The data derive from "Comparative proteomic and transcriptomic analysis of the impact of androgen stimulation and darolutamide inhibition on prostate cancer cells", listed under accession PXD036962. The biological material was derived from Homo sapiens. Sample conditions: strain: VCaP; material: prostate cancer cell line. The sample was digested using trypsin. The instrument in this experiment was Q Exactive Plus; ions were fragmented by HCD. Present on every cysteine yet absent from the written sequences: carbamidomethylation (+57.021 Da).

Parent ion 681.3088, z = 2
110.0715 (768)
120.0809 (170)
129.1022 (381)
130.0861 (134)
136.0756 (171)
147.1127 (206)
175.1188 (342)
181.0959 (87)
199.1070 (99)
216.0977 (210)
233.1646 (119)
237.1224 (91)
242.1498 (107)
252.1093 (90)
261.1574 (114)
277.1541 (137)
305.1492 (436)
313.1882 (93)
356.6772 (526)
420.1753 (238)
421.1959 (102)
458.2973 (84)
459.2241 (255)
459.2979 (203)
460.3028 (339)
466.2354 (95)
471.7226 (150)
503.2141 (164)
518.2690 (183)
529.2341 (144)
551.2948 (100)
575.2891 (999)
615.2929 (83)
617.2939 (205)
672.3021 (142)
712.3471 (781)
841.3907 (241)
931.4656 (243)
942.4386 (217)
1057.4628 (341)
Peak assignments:
| m/z | ion |
|---|---|
| 175.1188 | y1 +R |
| 518.2690 | y5 |
| 575.2891 | y6 +G |
| 712.3471 | y7 +H |
| 356.6772 | y7(2+) |
| 841.3907 | y8 +E |
| 421.1959 | y8(2+) |
| 942.4386 | y9 +T |
| 471.7226 | y9(2+) |
| 1057.4628 | y10 +D |
| 529.2341 | y10(2+) |
| 305.1492 | b2 +(fo)-YI |
| 420.1753 | b3 +D |
| 503.2141 | b4-18 |
| 277.1541 | a2 |
| 672.3021 | precursor-18(2+) |
| 216.0977 | SQ internal |
| 252.1093 | HGG internal |
| 110.0715 | immonium H |
| 136.0756 | immonium Y |
ID: (fo)-YIDTEHGGSQAR
How sure: 0.85
Modifications: formylation on the N-terminus
Chemical formula: C56H84N18O22
Calculated mass: 1360.6008 Da
Explained intensity: 67%
Cleavages seen: 7 of 11
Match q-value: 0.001
Taxon: Homo sapiens